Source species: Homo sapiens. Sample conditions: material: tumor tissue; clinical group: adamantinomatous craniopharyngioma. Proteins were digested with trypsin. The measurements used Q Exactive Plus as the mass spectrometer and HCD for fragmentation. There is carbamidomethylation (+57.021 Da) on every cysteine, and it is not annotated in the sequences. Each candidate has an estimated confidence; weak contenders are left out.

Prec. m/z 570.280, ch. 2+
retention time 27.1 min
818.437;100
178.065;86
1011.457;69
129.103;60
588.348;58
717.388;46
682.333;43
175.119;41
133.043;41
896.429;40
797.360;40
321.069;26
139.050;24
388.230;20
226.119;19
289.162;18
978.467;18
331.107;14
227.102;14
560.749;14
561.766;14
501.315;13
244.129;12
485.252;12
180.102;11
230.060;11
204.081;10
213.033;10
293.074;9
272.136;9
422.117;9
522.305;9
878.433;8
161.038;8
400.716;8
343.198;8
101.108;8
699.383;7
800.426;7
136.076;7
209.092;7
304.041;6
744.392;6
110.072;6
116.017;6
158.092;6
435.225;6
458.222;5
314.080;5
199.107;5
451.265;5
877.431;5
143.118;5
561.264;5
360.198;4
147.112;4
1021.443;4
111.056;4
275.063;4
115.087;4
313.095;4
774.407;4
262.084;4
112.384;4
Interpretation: KDVDCAYLR [confident]
Theoretical neutral mass: 1138.5441 Da
Cleavages seen: 7 of 8
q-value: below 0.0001
Measured neutral mass: 1138.545 Da
Order taken from the database: Y7-L8
Peaks accounted for:
101.108,a1
133.043,imm C(cam)
136.076,imm Y
158.092,y1-NH3
175.119,y1
226.119,b2-H2O
227.102,b2-NH3
244.129,b2
343.198,b3
451.265,y3
458.222,b4
522.305,y4
561.766,parent-NH3++
682.333,y5
797.360,y6
896.429,y7
1011.457,y8
Further peaks fit a co-eluting peptide: CCTESLVNR, charge 2, m/z 569.75; its peaks: y2 289.162, b2 321.069, y3 388.230, b3 422.117, y4 501.315, y5 588.348, y6 717.388, y7 818.437, y8 978.467